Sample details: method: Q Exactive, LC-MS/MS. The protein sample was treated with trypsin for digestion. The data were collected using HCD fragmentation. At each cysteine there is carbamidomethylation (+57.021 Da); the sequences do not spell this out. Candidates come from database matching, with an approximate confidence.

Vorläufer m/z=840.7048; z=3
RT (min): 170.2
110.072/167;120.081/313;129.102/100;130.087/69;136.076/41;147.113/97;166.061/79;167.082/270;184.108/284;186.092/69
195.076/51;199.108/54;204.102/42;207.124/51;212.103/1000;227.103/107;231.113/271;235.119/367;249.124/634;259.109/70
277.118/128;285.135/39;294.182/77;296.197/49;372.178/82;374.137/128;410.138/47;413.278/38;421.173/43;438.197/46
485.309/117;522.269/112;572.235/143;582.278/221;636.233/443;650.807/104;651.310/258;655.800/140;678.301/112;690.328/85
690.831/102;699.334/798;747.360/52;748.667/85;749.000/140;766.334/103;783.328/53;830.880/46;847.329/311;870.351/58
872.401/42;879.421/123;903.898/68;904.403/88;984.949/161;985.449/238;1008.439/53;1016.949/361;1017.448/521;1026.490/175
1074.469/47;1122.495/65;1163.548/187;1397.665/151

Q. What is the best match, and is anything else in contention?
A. EFPNPEM[Oxidation]FDPHHFLDEGGNFK, probability 0.99

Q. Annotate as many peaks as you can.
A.
110.07 imm(H)
120.08 imm(F)
129.10 y1-H2O
130.09 y1-NH3
147.11 y1
184.11 int(PN-CO)
199.11 int(PE-CO)
207.12 int(PH-CO)
212.10 int(PN)
227.10 int(PE)
235.12 int(PH)
249.12 a2
259.11 b2-H2O
277.12 b2
285.14 int(HF)
294.18 y2
372.18 int(PHH)
374.14 int(PEM[Oxidation])
410.14 int(M[Oxidation]FD)
438.20 int(PNPE)
522.27 y5
582.28 y10^2
636.23 int(PEM[Oxidation]FD)
650.81 y11^2
651.31 y6
690.33 y12-H2O^2
690.83 y12-H2O^2 M+1
699.33 y12^2
747.36 int(PHHFLD)
748.67 y19^3
749.00 y19^3 M+1
766.33 y7
879.42 y8
903.90 y15^2
904.40 y15^2 M+1
984.95 y17-CH4SO^2
985.45 y17-CH4SO^2 M+1
1008.44 y17-NH3^2
1016.95 y17^2
1017.45 y17^2 M+1
1026.49 y9
1122.50 y19^2
1163.55 y10
1397.67 y12